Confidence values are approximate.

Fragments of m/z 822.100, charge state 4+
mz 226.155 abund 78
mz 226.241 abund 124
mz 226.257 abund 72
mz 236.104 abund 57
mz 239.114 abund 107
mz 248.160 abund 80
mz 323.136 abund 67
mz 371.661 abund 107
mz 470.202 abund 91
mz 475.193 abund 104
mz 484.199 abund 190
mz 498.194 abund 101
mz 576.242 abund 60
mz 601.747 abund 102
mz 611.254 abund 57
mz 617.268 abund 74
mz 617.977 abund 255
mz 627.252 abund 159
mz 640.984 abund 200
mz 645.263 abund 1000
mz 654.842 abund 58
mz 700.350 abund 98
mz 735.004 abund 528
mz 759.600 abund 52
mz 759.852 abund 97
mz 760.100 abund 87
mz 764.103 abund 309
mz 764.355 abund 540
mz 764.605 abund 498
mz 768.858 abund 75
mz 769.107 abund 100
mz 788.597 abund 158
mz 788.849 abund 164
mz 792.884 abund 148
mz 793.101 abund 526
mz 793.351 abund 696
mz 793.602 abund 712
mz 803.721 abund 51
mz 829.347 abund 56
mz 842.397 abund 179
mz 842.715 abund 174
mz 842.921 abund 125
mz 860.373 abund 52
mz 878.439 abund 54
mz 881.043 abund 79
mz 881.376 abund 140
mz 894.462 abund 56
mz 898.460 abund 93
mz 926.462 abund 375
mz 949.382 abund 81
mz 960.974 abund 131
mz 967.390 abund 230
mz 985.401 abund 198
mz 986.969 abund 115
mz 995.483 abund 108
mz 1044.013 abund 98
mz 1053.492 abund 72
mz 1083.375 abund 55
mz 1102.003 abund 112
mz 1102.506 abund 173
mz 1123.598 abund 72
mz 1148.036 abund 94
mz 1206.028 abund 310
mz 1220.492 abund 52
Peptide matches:
1. HTSN[Deamidated]GFPS[Phospho]SSPSS[Phospho]PAVM[Oxidation]EGQPKPTPPEETK: probable
Modified residues: deamidation on N4, phosphorylation on S8, phosphorylation on S13 and oxidation on M17
Chemical formula: C133H207N35O56P2S
Calculated monoisotopic mass: 3284.3622 Da
Share of listed intensity explained: 38%
Cleavages seen: 11 of 29
Neutral mass: 3284.371 Da
Order not shown by the fragments: H1-T2, S3-G5, S8-S10, P11-S13, P14-V16, M17-E18, G19-Q20, P21-T24, P25-E28, T29-K30
Fragment annotation:
mz 226.155 abund 78 = ?
mz 226.241 abund 124 = ?
mz 226.257 abund 72 = ?
mz 236.104 abund 57 = ?
mz 239.114 abund 107 = b2
mz 248.160 abund 80 = y2
mz 323.136 abund 67 = b6^2+
mz 371.661 abund 107 = b7^2+
mz 470.202 abund 91 = a5
mz 475.193 abund 104 = ?
mz 484.199 abund 190 = ?
mz 498.194 abund 101 = b5
mz 576.242 abund 60 = ?
mz 601.747 abund 102 = ?
mz 611.254 abund 57 = ?
mz 617.268 abund 74 = a6
mz 617.977 abund 255 = y17^3+
mz 627.252 abund 159 = b6-H2O
mz 640.984 abund 200 = ?
mz 645.263 abund 1000 = b6
mz 654.842 abund 58 = y12^2+
mz 700.350 abund 98 = y6
mz 735.004 abund 528 = y20^3+
mz 759.600 abund 52 = ?
mz 759.852 abund 97 = ?
mz 760.100 abund 87 = ?
mz 764.103 abund 309 = ?
mz 764.355 abund 540 = ?
mz 764.605 abund 498 = ?
mz 768.858 abund 75 = ?
mz 769.107 abund 100 = ?
mz 788.597 abund 158 = ?
mz 788.849 abund 164 = ?
mz 792.884 abund 148 = y14^2+
mz 793.101 abund 526 = ?
mz 793.351 abund 696 = ?
mz 793.602 abund 712 = ?
mz 803.721 abund 51 = ?
mz 829.347 abund 56 = ?
mz 842.397 abund 179 = ?
mz 842.715 abund 174 = ?
mz 842.921 abund 125 = ?
mz 860.373 abund 52 = ?
mz 878.439 abund 54 = ?
mz 881.043 abund 79 = y24^3+
mz 881.376 abund 140 = y24^3+ isotope
mz 894.462 abund 56 = y17-CH4SO^2+
mz 898.460 abund 93 = ?
mz 926.462 abund 375 = y17^2+
mz 949.382 abund 81 = ?
mz 960.974 abund 131 = y18-H3PO4^2+
mz 967.390 abund 230 = ?
mz 985.401 abund 198 = b10-H3PO4
mz 986.969 abund 115 = ?
mz 995.483 abund 108 = ?
mz 1044.013 abund 98 = ?
mz 1053.492 abund 72 = ?
mz 1083.375 abund 55 = b10
mz 1102.003 abund 112 = y20^2+
mz 1102.506 abund 173 = y20^2+ isotope
mz 1123.598 abund 72 = y10
mz 1148.036 abund 94 = ?
mz 1206.028 abund 310 = ?
mz 1220.492 abund 52 = ?

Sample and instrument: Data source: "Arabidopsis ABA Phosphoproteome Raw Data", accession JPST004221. Taxon: Arabidopsis thaliana. Proteolytic enzyme: trypsin. Fragmentation: HCD; instrument: Q Exactive.